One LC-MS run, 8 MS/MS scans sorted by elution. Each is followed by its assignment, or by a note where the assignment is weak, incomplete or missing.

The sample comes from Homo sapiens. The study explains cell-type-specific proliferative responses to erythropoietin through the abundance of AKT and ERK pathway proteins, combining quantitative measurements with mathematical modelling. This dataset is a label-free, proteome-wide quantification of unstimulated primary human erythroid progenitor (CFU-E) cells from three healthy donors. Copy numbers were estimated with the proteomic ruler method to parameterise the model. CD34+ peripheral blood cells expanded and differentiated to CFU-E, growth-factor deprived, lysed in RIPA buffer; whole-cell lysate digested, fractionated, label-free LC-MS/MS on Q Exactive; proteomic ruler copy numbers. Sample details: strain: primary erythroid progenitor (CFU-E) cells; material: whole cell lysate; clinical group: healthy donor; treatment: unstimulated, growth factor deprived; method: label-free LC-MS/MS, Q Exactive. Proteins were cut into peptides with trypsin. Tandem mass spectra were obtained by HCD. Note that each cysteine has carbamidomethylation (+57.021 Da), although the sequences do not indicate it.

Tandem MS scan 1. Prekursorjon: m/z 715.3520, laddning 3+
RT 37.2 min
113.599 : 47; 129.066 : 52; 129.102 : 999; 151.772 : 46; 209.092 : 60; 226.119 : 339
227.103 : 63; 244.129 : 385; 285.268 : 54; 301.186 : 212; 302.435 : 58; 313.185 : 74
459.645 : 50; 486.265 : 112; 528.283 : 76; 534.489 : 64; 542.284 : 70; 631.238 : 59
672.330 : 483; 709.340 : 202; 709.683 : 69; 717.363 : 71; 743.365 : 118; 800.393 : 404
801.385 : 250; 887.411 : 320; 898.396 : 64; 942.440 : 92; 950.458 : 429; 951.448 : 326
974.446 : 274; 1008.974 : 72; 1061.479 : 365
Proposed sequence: KDPSKNQGGGLSSSGAGEGQGPK isolated at M+1 (confidence 90%)
Peaks accounted for:
113.599 : 47 ?; 129.066 : 52 internal GA; 129.102 : 999 y1-H2O; 151.772 : 46 ?; 209.092 : 60 ?; 226.119 : 339 b2-H2O
227.103 : 63 b2-NH3; 244.129 : 385 b2; 285.268 : 54 ?; 301.186 : 212 y3; 302.435 : 58 ?; 313.185 : 74 a3
459.645 : 50 ?; 486.265 : 112 y5; 528.283 : 76 ?; 534.489 : 64 ?; 542.284 : 70 ?; 631.238 : 59 ?
672.330 : 483 y7; 709.340 : 202 p-NH3(3+); 709.683 : 69 ?; 717.363 : 71 ?; 743.365 : 118 y8; 800.393 : 404 y9
801.385 : 250 ?; 887.411 : 320 y10; 898.396 : 64 ?; 942.440 : 92 ?; 950.458 : 429 ?; 951.448 : 326 b10-H2O
974.446 : 274 y11; 1008.974 : 72 ?; 1061.479 : 365 y12

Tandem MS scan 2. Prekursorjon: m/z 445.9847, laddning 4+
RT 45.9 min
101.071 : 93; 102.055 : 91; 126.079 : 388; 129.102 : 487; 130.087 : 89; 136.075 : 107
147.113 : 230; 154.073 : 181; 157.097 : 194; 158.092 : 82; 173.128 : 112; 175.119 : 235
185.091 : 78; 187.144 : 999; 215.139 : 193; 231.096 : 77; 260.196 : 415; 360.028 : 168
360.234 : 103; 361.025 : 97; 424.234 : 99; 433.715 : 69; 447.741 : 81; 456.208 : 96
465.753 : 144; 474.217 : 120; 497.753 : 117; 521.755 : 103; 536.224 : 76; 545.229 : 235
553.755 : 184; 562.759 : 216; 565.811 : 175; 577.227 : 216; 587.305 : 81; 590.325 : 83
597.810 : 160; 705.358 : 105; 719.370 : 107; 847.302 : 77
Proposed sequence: KEESISLM[+15.9949]KETEGKR (confidence 99%)
Peaks accounted for:
101.071 : 93 ?; 102.055 : 91 imm. E; 126.079 : 388 ?; 129.102 : 487 ?; 130.087 : 89 ?; 136.075 : 107 ?
147.113 : 230 ?; 154.073 : 181 ?; 157.097 : 194 ?; 158.092 : 82 y1-NH3; 173.128 : 112 ?; 175.119 : 235 y1
185.091 : 78 b3-H2O(2+); 187.144 : 999 ?; 215.139 : 193 ?; 231.096 : 77 ?; 260.196 : 415 ?; 360.028 : 168 ?
360.234 : 103 y3; 361.025 : 97 ?; 424.234 : 99 y7(2+); 433.715 : 69 ?; 447.741 : 81 ?; 456.208 : 96 b4-H2O
465.753 : 144 y8-CH4SO(2+); 474.217 : 120 b4; 497.753 : 117 y8(2+); 521.755 : 103 ?; 536.224 : 76 ?; 545.229 : 235 ?
553.755 : 184 ?; 562.759 : 216 ?; 565.811 : 175 y10-CH4SO(2+); 577.227 : 216 ?; 587.305 : 81 b5; 590.325 : 83 y5
597.810 : 160 y10(2+); 705.358 : 105 ?; 719.370 : 107 y6; 847.302 : 77 ?

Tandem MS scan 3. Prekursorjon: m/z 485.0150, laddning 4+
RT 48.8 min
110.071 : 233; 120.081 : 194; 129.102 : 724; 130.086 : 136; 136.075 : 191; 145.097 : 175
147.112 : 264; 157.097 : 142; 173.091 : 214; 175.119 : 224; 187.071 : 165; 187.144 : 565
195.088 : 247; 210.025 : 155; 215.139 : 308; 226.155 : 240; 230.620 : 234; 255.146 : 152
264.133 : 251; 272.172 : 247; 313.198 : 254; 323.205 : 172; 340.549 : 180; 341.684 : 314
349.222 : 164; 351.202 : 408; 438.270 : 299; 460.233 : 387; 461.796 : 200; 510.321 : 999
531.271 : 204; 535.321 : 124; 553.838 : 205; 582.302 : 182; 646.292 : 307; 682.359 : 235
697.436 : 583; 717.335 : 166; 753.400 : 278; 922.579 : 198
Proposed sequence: RVGM[+15.9949]ADANSPPKPLSKPR (confidence 99%)
Peaks accounted for:
110.071 : 233 ?; 120.081 : 194 b2-NH3(2+); 129.102 : 724 internal VG-CO; 130.086 : 136 ?; 136.075 : 191 ?; 145.097 : 175 ?
147.112 : 264 ?; 157.097 : 142 internal VG; 173.091 : 214 ?; 175.119 : 224 y1; 187.071 : 165 internal AD; 187.144 : 565 ?
195.088 : 247 ?; 210.025 : 155 ?; 215.139 : 308 ?; 226.155 : 240 internal PK; 230.620 : 234 b4(2+); 255.146 : 152 y2-NH3
264.133 : 251 ?; 272.172 : 247 y2; 313.198 : 254 b3; 323.205 : 172 internal PPK; 340.549 : 180 y9(3+); 341.684 : 314 ?
349.222 : 164 y6(2+); 351.202 : 408 ?; 438.270 : 299 ?; 460.233 : 387 b4; 461.796 : 200 y8(2+); 510.321 : 999 y9(2+)
531.271 : 204 b5; 535.321 : 124 ?; 553.838 : 205 y10(2+); 582.302 : 182 b6-CH4SO; 646.292 : 307 b6; 682.359 : 235 ?
697.436 : 583 y6; 717.335 : 166 b7; 753.400 : 278 ?; 922.579 : 198 y8

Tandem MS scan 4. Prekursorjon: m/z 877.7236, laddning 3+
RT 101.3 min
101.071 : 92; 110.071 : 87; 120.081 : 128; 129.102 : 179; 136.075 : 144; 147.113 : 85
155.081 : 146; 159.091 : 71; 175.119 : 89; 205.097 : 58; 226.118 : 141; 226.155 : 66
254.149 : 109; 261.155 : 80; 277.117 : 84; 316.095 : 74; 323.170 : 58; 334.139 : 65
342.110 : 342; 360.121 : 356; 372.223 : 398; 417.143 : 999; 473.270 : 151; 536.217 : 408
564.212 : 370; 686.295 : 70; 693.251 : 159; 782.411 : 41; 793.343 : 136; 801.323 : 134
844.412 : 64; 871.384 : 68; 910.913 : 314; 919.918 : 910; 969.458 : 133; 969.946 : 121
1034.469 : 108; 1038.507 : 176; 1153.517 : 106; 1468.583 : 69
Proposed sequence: QTMGFEVPGVSSEEN[+0.9840]GHSFHTPQK (confidence 90%)
Peaks accounted for:
101.071 : 92 a1; 110.071 : 87 imm. H; 120.081 : 128 imm. F; 129.102 : 179 y1-H2O; 136.075 : 144 ?; 147.113 : 85 y1
155.081 : 146 ?; 159.091 : 71 ?; 175.119 : 89 ?; 205.097 : 58 ?; 226.118 : 141 ?; 226.155 : 66 ?
254.149 : 109 internal VPG; 261.155 : 80 ?; 277.117 : 84 ?; 316.095 : 74 ?; 323.170 : 58 ?; 334.139 : 65 internal GFE
342.110 : 342 ?; 360.121 : 356 ?; 372.223 : 398 y3; 417.143 : 999 ?; 473.270 : 151 y4; 536.217 : 408 ?
564.212 : 370 ?; 686.295 : 70 ?; 693.251 : 159 ?; 782.411 : 41 ?; 793.343 : 136 b7; 801.323 : 134 ?
844.412 : 64 ?; 871.384 : 68 y16(2+); 910.913 : 314 y17-H2O(2+); 919.918 : 910 y17(2+); 969.458 : 133 y18(2+); 969.946 : 121 ?
1034.469 : 108 ?; 1038.507 : 176 y9; 1153.517 : 106 y10; 1468.583 : 69 ?

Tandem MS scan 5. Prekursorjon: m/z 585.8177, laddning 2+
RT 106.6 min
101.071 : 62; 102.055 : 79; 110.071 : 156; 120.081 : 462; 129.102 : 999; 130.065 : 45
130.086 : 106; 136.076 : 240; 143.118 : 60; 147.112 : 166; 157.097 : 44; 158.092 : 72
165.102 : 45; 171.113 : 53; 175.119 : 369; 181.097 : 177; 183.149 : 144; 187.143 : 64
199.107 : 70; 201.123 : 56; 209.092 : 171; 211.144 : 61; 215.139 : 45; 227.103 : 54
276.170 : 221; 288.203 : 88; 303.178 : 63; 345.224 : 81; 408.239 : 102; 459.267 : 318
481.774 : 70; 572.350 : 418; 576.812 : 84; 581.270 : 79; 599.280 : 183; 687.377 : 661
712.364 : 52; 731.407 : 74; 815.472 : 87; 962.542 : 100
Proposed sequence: [-17.0265]-QPFKDLGNLR (confidence 99%)
Peaks accounted for:
101.071 : 62 imm. Q; 102.055 : 79 ?; 110.071 : 156 ?; 120.081 : 462 imm. F; 129.102 : 999 ?; 130.065 : 45 ?
130.086 : 106 ?; 136.076 : 240 ?; 143.118 : 60 internal LG-CO; 147.112 : 166 ?; 157.097 : 44 ?; 158.092 : 72 y1-NH3
165.102 : 45 ?; 171.113 : 53 internal LG; 175.119 : 369 y1; 181.097 : 177 a2; 183.149 : 144 ?; 187.143 : 64 ?
199.107 : 70 ?; 201.123 : 56 ?; 209.092 : 171 b2; 211.144 : 61 ?; 215.139 : 45 ?; 227.103 : 54 ?
276.170 : 221 internal FK; 288.203 : 88 y2; 303.178 : 63 ?; 345.224 : 81 ?; 408.239 : 102 y7(2+); 459.267 : 318 y4
481.774 : 70 y8(2+); 572.350 : 418 y5; 576.812 : 84 p-H2O(2+); 581.270 : 79 b5-H2O; 599.280 : 183 b5; 687.377 : 661 y6
712.364 : 52 b6; 731.407 : 74 ?; 815.472 : 87 y7; 962.542 : 100 y8

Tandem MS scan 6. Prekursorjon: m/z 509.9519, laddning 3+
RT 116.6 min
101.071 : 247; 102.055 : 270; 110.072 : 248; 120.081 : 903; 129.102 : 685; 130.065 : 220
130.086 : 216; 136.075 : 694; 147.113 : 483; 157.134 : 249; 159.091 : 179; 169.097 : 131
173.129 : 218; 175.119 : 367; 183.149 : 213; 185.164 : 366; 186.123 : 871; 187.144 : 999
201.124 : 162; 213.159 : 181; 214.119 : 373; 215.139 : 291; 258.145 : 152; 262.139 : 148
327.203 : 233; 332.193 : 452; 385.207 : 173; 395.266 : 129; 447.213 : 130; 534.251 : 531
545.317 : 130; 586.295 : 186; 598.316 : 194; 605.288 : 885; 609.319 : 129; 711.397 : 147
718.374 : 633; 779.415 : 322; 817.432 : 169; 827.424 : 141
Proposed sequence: NVIVN[+0.9840]GLVLASDGQK (confidence 99%)
Peaks accounted for:
101.071 : 247 imm. Q; 102.055 : 270 ?; 110.072 : 248 ?; 120.081 : 903 ?; 129.102 : 685 y1-H2O; 130.065 : 220 ?
130.086 : 216 y1-NH3; 136.075 : 694 ?; 147.113 : 483 y1; 157.134 : 249 ?; 159.091 : 179 ?; 169.097 : 131 ?
173.129 : 218 ?; 175.119 : 367 ?; 183.149 : 213 ?; 185.164 : 366 internal VI-CO; 186.123 : 871 a2; 187.144 : 999 ?
201.124 : 162 ?; 213.159 : 181 internal VI; 214.119 : 373 b2; 215.139 : 291 ?; 258.145 : 152 y2-NH3; 262.139 : 148 ?
327.203 : 233 b3; 332.193 : 452 y3; 385.207 : 173 internal IVN[+0.9840]G; 395.266 : 129 ?; 447.213 : 130 y4; 534.251 : 531 y5
545.317 : 130 ?; 586.295 : 186 ?; 598.316 : 194 b6; 605.288 : 885 y6; 609.319 : 129 ?; 711.397 : 147 b7
718.374 : 633 y7; 779.415 : 322 ?; 817.432 : 169 y8; 827.424 : 141 ?

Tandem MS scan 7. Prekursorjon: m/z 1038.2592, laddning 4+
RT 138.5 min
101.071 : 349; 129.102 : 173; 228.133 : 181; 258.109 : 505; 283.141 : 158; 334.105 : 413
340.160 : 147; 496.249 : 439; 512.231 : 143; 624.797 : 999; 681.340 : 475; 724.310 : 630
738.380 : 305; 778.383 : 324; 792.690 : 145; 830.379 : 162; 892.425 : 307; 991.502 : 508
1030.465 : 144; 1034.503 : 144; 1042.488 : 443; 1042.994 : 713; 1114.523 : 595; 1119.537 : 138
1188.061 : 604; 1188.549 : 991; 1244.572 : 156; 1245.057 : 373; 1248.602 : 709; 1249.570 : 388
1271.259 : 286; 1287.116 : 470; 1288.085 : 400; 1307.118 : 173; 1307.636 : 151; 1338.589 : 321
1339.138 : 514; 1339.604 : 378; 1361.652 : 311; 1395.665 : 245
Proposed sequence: GPQGPGGGGINVQEILTSIM[+15.9949]GSPNSHPSEELLKQPDYSDK (confidence 90%)
Peaks accounted for:
101.071 : 349 imm. Q; 129.102 : 173 y1-H2O; 228.133 : 181 internal GGI; 258.109 : 505 ?; 283.141 : 158 b3; 334.105 : 413 ?
340.160 : 147 b4; 496.249 : 439 ?; 512.231 : 143 y4; 624.797 : 999 ?; 681.340 : 475 ?; 724.310 : 630 y6
738.380 : 305 ?; 778.383 : 324 b10; 792.690 : 145 ?; 830.379 : 162 ?; 892.425 : 307 b11; 991.502 : 508 b12
1030.465 : 144 ?; 1034.503 : 144 ?; 1042.488 : 443 y18(2+); 1042.994 : 713 y18(2+)+i; 1114.523 : 595 y20(2+); 1119.537 : 138 b13
1188.061 : 604 y21(2+); 1188.549 : 991 ?; 1244.572 : 156 y22(2+); 1245.057 : 373 ?; 1248.602 : 709 b14; 1249.570 : 388 ?
1271.259 : 286 ?; 1287.116 : 470 ?; 1288.085 : 400 y23(2+); 1307.118 : 173 ?; 1307.636 : 151 ?; 1338.589 : 321 ?
1339.138 : 514 ?; 1339.604 : 378 ?; 1361.652 : 311 ?; 1395.665 : 245 ?

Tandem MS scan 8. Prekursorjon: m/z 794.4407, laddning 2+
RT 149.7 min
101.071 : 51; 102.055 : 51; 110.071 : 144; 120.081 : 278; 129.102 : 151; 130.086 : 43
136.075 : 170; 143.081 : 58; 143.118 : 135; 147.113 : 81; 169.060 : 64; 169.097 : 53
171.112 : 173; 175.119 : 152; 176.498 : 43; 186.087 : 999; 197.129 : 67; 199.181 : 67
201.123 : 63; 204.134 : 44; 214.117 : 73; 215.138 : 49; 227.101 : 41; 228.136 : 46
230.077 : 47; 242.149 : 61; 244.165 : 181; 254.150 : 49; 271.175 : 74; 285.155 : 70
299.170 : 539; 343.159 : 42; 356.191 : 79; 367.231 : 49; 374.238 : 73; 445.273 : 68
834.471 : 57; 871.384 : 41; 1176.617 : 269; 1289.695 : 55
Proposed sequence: ANLIN[+0.9840]NIFELAGLGK (confidence 60%); or ANLINN[+0.9840]IFELAGLGK (confidence 40%)
Peaks accounted for for the first candidate:
101.071 : 51 ?; 102.055 : 51 imm. E; 110.071 : 144 ?; 120.081 : 278 imm. F; 129.102 : 151 y1-H2O; 130.086 : 43 y1-NH3
136.075 : 170 ?; 143.081 : 58 ?; 143.118 : 135 internal GL-CO; 147.113 : 81 y1; 169.060 : 64 b2-NH3; 169.097 : 53 ?
171.112 : 173 internal GL; 175.119 : 152 ?; 176.498 : 43 ?; 186.087 : 999 b2; 197.129 : 67 ?; 199.181 : 67 ?
201.123 : 63 ?; 204.134 : 44 y2; 214.117 : 73 ?; 215.138 : 49 ?; 227.101 : 41 ?; 228.136 : 46 ?
230.077 : 47 internal N[+0.9840]N; 242.149 : 61 internal LAG; 244.165 : 181 ?; 254.150 : 49 ?; 271.175 : 74 a3; 285.155 : 70 ?
299.170 : 539 b3; 343.159 : 42 internal IN[+0.9840]N; 356.191 : 79 ?; 367.231 : 49 ?; 374.238 : 73 y4; 445.273 : 68 y5
834.471 : 57 y8; 871.384 : 41 ?; 1176.617 : 269 y11; 1289.695 : 55 y12